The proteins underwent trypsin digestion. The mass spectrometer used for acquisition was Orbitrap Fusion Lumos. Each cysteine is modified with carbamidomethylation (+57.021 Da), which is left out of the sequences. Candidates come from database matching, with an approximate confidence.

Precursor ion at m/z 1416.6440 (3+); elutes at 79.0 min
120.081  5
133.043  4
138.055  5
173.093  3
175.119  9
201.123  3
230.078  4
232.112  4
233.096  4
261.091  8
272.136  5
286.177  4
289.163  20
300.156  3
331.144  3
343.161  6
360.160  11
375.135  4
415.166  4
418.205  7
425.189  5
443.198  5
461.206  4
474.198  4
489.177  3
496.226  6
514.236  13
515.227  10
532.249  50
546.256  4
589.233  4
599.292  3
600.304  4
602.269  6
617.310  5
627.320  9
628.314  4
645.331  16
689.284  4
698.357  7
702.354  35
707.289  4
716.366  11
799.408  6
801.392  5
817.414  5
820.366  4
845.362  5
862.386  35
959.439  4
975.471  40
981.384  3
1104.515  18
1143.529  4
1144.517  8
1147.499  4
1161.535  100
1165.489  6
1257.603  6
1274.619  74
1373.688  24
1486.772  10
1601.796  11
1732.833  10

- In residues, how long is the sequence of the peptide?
  A total of 37 residues.

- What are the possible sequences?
  #1 EMVTALATCCTLSEEFACVDNLMDLVLGELCGINENR, 98%

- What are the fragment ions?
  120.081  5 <imm(F)>
133.043  4 <imm(C(cam))>
138.055  5 <unassigned>
173.093  3 <int. TA>
175.119  9 <y1>
201.123  3 <int. VT>
230.078  4 <int. DN>
232.112  4 <unassigned>
233.096  4 <a2>
261.091  8 <b2>
272.136  5 <y2-NH3>
286.177  4 <int. TAL>
289.163  20 <y2>
300.156  3 <int. LGE>
331.144  3 <int. ACV>
343.161  6 <int. DNL>
360.160  11 <b3>
375.135  4 <int. CVD>
415.166  4 <unassigned>
418.205  7 <y3>
425.189  5 <unassigned>
443.198  5 <b4-H2O>
461.206  4 <b4>
474.198  4 <unassigned>
489.177  3 <int. CVDN>
496.226  6 <unassigned>
514.236  13 <b5-H2O>
515.227  10 <y4-NH3>
532.249  50 <b5>
546.256  4 <unassigned>
589.233  4 <unassigned>
599.292  3 <unassigned>
600.304  4 <unassigned>
602.269  6 <unassigned>
617.310  5 <unassigned>
627.320  9 <b6-H2O>
628.314  4 <unassigned>
645.331  16 <b6>
689.284  4 <unassigned>
698.357  7 <b7-H2O>
702.354  35 <y6>
707.289  4 <unassigned>
716.366  11 <b7>
799.408  6 <b8-H2O>
801.392  5 <unassigned>
817.414  5 <b8>
820.366  4 <unassigned>
845.362  5 <y7-NH3>
862.386  35 <y7>
959.439  4 <b9-H2O>
975.471  40 <y8>
981.384  3 <unassigned>
1104.515  18 <y9>
1143.529  4 <y10-H2O>
1144.517  8 <y10-NH3>
1147.499  4 <unassigned>
1161.535  100 <y10>
1165.489  6 <unassigned>
1257.603  6 <y11-NH3>
1274.619  74 <y11>
1373.688  24 <y12>
1486.772  10 <y13>
1601.796  11 <y14>
1732.833  10 <y15>

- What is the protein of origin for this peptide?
  Afamin isoform X1 (AFM, A0A6J2DHZ3), residues 453 to 489.